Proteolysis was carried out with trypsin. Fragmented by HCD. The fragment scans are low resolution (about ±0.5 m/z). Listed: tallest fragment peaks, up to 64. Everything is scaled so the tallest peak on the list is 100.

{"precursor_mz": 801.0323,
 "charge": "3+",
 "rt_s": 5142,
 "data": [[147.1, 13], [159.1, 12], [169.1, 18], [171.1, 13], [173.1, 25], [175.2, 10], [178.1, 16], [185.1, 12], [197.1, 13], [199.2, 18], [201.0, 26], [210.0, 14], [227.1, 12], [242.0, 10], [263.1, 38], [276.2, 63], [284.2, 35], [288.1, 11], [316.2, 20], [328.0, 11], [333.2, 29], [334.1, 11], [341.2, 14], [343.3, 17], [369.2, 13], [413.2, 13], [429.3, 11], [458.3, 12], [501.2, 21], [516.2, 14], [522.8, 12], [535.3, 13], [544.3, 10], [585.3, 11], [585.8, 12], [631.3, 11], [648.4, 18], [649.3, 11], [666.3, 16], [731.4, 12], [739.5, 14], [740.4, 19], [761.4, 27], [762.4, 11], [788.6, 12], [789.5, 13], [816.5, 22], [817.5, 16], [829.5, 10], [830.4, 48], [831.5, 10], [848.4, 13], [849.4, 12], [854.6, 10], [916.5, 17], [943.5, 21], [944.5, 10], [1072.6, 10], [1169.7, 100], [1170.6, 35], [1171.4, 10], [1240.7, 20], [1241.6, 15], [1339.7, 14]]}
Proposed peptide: [Carbamidomethyl]-C[Carbamidomethyl]DPAFLSITVAPENYMGSDTR
Estimated confidence: weak
Also possible: C[Carbamidomethyl]D[Carbamidomethyl]PAFLSITVAPENYMGSDTR, very weak
Localization is not certain.
Observed mass: 2400.075 Da
Ion assignments for the leading candidate: y10 at 1169.7 | y2 at 276.2 | b7-H2O at 830.4 | y10+i at 1170.6 | b2 at 333.2 | b6 at 761.4 | y8 at 943.5 | b4 at 501.2 | y11 at 1240.7 | b5 or y6-H2O at 648.4 | y6 at 666.3 | y11+i at 1241.6 | y12 at 1339.7 | y5 at 535.3 | b7 at 848.4 | y10^2 at 585.3 | b6+i at 762.4 | b7-H2O+i at 831.5 | y9 at 1072.6 | y7 at 829.5 | y8+i at 944.5 | y1 at 175.2